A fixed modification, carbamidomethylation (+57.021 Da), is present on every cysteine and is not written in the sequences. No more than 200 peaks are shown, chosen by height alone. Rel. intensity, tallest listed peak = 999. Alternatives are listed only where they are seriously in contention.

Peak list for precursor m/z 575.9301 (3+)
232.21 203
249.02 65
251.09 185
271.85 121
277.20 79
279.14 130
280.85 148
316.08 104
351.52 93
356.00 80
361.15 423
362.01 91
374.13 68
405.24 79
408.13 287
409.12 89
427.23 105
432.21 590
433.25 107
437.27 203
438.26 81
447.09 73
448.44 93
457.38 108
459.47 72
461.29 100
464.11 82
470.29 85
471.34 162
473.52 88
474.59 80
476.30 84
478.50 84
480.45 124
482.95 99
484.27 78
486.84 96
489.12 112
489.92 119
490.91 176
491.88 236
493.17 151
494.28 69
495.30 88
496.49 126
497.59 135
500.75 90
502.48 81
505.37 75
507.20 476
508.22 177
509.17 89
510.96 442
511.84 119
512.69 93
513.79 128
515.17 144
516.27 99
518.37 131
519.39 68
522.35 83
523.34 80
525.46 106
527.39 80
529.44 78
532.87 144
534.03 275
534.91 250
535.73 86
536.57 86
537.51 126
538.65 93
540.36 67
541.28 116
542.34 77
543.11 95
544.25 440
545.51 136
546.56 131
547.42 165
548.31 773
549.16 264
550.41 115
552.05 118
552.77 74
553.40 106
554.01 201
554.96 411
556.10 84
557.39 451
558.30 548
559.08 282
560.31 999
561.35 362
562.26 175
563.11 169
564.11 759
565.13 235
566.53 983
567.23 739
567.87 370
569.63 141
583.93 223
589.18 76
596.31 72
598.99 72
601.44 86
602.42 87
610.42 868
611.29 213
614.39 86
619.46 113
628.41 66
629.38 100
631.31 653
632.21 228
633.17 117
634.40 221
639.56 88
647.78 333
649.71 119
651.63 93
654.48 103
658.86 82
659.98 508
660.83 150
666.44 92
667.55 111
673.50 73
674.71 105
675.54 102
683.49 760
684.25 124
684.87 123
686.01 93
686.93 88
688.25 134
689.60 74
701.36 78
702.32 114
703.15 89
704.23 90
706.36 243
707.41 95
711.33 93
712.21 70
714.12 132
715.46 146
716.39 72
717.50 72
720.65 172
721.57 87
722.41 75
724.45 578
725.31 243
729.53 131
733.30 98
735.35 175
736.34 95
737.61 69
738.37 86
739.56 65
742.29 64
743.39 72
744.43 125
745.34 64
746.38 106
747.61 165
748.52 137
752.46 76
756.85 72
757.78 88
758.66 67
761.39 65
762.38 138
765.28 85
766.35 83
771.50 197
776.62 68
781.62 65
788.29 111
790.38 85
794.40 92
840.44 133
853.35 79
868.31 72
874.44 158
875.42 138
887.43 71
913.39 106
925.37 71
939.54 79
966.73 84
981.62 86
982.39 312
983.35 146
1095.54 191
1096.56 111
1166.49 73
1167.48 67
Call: DYEVAQM(ox)ELAQAEGR, probability 99%
Elemental formula: C71H112N20O28S
Precursor error: +0.5 ppm
Intensity explained: 35%
Backbone bonds with an ion: 11 of 14
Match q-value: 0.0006
Stretches of unproven order: D1-Y2, A5-Q6, G14-R15
Identified fragments:
mz,ion
232.21,y2
251.09,a2
279.14,b2
361.15,y3
362.01,y3 M+1
408.13,b3
409.12,b3 M+1
427.23,b7(2+)
432.21,y4
433.25,y4 M+1
437.27,y8(2+)
491.88,b8(2+)
507.20,b4
508.22,b4 M+1
510.96,y9(2+)
548.31,b9(2+)
560.31,y5
561.35,y5 M+1
583.93,b10(2+)
610.42,y11(2+)
631.31,y6
632.21,y6 M+1
647.78,b11(2+)
659.98,y12(2+)
683.49,b12(2+)
688.25,b6-H2O
706.36,b6
707.41,b6 M+1
724.45,y13(2+)
744.43,y7
745.34,y7 M+1
853.35,b7
982.39,b8
983.35,b8 M+1
1095.54,b9
1096.56,b9 M+1
1166.49,b10
1167.48,b10 M+1

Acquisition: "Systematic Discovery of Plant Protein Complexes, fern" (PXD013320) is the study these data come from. Organism of origin: Ceratopteris richardii. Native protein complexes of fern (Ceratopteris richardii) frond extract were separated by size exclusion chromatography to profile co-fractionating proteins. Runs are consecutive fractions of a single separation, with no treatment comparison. Experimental condition: run type: fraction series; material: frond extract; extract: native extract, size exclusion chromatography. Protease used: trypsin. Spectra from Orbitrap Fusion. MS2 resolution: low (0.5 m/z tolerance).